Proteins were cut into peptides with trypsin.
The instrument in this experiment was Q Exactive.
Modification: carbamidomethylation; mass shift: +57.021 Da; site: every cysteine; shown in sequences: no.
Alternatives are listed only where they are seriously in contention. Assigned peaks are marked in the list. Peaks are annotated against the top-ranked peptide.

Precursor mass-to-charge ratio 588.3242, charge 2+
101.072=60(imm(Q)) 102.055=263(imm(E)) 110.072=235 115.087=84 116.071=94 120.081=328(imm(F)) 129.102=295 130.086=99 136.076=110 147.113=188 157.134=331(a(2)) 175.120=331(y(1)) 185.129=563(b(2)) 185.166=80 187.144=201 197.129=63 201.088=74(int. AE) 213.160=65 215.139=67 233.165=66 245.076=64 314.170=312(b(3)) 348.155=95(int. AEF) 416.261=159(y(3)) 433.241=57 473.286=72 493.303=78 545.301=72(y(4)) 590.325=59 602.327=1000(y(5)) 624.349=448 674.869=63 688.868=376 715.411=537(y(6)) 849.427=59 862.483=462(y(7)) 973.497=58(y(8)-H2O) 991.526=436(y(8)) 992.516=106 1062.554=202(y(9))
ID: LAEFLGELQR - 99%
Modified residues: none
Formula: C53H86N14O16
Monoisotopic mass: 1174.6346 Da
Error: -0.7 ppm
Share of listed intensity explained: 64%
Bonds covered: 8 of 9